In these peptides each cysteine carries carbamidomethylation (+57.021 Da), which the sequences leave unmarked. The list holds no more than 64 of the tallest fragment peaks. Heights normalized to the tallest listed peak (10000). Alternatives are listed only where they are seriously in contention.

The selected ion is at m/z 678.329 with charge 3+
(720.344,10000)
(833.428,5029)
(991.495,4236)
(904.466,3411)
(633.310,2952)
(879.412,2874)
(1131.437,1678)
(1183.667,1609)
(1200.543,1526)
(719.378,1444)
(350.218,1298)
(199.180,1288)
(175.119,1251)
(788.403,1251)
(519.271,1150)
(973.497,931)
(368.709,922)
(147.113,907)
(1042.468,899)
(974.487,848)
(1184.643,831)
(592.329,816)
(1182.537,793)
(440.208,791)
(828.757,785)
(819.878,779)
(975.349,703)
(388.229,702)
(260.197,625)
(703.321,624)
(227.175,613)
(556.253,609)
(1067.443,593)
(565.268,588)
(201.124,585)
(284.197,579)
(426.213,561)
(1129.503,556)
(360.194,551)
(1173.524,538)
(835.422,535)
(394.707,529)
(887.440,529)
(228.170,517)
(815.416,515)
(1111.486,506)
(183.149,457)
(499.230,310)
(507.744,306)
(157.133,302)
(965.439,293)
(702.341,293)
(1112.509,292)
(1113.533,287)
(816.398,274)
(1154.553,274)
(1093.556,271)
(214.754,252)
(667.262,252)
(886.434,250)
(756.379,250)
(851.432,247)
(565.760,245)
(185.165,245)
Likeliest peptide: LVHPTGNCYSALSNMNVR - secure
Modifications: only the fixed ones | Bond coverage: 11 of 17 | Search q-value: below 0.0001 | Neutral mass: 2031.965 Da | Residues the ladder does not order: L1-H3, P4-N7, N16-V17
Fragment assignments: [(175.119, "y1"), (185.165, "a2"), (201.124, "internal-LS"), (350.218, "b3"), (360.194, "b7²⁺"), (388.229, "y3"), (440.208, "b8²⁺"), (519.271, "y4"), (556.253, "b10-H2O²⁺"), (633.310, "y5"), (702.341, "y6-H2O"), (703.321, "y6-NH3"), (719.378, "b7"), (720.344, "y6"), (815.416, "y7-H2O"), (816.398, "y7-NH3"), (833.428, "y7"), (879.412, "b8"), (887.440, "y8-NH3"), (904.466, "y8"), (973.497, "y9-H2O"), (991.495, "y9"), (1042.468, "b9"), (1111.486, "b10-H2O"), (1129.503, "b10"), (1154.553, "y10"), (1182.537, "b11-H2O"), (1200.543, "b11")]

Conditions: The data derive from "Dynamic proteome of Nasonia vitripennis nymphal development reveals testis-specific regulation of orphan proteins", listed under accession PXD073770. Biological source: Nasonia vitripennis. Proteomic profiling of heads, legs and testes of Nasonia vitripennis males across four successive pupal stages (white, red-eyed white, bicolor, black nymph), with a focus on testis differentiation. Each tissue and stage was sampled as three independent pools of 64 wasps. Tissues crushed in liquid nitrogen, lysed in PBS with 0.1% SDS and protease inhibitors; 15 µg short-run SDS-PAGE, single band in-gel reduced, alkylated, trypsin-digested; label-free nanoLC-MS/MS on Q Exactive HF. The protease used was trypsin. Acquired on Q Exactive HF.